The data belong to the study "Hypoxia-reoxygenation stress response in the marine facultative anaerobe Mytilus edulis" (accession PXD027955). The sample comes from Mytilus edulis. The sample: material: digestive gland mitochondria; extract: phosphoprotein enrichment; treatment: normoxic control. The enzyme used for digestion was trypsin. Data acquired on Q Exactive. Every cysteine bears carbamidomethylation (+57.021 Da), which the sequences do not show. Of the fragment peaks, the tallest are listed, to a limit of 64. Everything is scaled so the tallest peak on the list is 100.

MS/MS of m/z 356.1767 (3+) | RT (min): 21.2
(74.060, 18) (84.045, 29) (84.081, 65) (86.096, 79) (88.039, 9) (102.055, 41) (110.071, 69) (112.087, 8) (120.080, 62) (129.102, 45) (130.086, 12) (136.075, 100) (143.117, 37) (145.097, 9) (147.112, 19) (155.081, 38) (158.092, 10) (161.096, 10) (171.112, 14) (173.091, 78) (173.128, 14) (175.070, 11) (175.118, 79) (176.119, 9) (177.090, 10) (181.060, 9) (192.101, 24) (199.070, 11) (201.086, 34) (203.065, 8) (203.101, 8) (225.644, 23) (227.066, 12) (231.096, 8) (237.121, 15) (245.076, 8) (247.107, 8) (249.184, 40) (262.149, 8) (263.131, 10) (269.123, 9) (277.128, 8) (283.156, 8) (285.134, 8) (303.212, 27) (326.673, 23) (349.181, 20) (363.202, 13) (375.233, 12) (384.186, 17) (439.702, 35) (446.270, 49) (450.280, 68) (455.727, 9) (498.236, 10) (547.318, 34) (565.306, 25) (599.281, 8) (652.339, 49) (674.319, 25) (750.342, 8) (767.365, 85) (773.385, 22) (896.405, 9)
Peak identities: 175.12 y1 +R, 303.21 y2 +K, 450.28 y3 +F, 225.64 y3++, 565.31 y4 +D, 283.16 y4++, 652.34 y5 +S, 326.67 y5++, 767.37 y6 +D, 384.19 y6++, 896.41 y7 +E, 171.11 b2 +VA, 158.09 y1-NH3, 750.34 y6-NH3, 439.70 y7-H2O++, 143.12 a2, 84.05 imm. E-H2O, 84.08 imm. K-NH3, 88.04 imm. D, 102.06 imm. E, 112.09 imm. R-NH3, 120.08 imm. F
Best candidate: VAEDSDFKR
How sure: 0.99
Competing matches: none close
Calculated monoisotopic mass: 1065.5091 Da
Bond coverage: 7 of 8
Species: Mytilus edulis